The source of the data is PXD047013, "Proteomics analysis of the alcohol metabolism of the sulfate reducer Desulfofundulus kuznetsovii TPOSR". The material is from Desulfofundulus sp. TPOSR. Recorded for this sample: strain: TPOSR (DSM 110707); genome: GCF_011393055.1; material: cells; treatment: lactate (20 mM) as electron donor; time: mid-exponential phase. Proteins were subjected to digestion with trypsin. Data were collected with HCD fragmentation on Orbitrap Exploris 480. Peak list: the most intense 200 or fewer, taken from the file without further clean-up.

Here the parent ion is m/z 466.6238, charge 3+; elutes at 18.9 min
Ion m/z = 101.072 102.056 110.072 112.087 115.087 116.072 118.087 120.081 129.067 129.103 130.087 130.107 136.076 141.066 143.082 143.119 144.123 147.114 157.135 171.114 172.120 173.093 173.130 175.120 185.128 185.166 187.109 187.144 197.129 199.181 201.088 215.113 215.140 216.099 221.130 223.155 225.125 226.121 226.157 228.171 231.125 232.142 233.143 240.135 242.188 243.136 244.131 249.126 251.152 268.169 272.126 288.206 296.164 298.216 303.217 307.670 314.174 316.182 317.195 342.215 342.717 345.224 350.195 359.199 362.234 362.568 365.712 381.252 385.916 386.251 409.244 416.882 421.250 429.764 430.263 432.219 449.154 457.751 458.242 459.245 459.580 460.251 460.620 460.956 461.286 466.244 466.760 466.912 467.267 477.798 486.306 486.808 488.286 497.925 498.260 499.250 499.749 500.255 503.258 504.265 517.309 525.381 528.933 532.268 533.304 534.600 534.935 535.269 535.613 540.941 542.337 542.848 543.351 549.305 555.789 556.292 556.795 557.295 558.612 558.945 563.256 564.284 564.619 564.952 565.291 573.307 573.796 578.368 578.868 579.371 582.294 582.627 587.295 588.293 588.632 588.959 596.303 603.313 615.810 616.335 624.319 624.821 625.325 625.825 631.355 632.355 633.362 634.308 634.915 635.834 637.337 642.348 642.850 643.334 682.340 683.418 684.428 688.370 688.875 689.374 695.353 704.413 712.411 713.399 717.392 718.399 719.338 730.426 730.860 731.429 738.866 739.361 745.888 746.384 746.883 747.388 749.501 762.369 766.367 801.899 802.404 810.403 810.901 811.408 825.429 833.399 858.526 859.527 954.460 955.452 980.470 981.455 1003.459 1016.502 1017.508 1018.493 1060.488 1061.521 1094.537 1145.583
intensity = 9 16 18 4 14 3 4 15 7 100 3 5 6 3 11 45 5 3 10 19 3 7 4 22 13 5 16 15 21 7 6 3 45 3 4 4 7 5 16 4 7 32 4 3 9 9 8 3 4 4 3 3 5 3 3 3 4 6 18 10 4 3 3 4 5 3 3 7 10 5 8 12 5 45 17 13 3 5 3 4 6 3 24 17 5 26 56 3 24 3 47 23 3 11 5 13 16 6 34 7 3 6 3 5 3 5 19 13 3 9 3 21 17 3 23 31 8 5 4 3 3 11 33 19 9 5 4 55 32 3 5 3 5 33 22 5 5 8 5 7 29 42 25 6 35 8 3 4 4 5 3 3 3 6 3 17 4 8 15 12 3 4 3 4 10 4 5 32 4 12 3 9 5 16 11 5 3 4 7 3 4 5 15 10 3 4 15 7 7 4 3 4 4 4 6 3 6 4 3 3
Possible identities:
#1 ELALIKVKADAAR - 0.99
Mods: none
Bond coverage: 11 of 12
Protein: Acetolactate synthase small subunit (SAMN02745219_02641, A0A1M6JL77)
Observed mass: 1396.850 Da
Residues whose order the peaks leave open: none
Explained peaks: y1 = 175.120; y3 = 317.195; y4 = 432.219; y5 = 503.258; y6 = 631.355; y6++ = 316.182; y7 = 730.426; y7++ = 365.712; y8 = 858.526; y8++ = 429.764; y9++ = 486.306; y10++ = 542.848; y10+++ = 362.234; y11++ = 578.368; y11+++ = 385.916; y12++ = 634.915; b2 = 243.136; b3 = 314.174; y6-NH3++ = 307.670; y7-H2O = 712.411; y7-NH3 = 713.399; y8-NH3++ = 421.250; y9-NH3++ = 477.798; b2-H2O = 225.125; b3-H2O = 296.164; b4-H2O = 409.244; b7-H2O = 749.501; a1 = 102.056; a2 = 215.140; p-H2O+++ = 460.620; int(LAL) = 298.216; imm. R-NH3 = 112.087; y10+++ M+1 = 362.568; y11+++ M+1 = 386.251; y8++ M+1 = 430.263; p-H2O+++ M+1 = 460.956; p-H2O+++ M+2 = 461.286; y9++ M+1 = 486.808; y5 M+1 = 504.265; y10++ M+1 = 543.351; y11++ M+1 = 578.868; y11++ M+2 = 579.371; y6 M+1 = 632.355; y6 M+2 = 633.362; y7 M+1 = 731.429; y8 M+1 = 859.527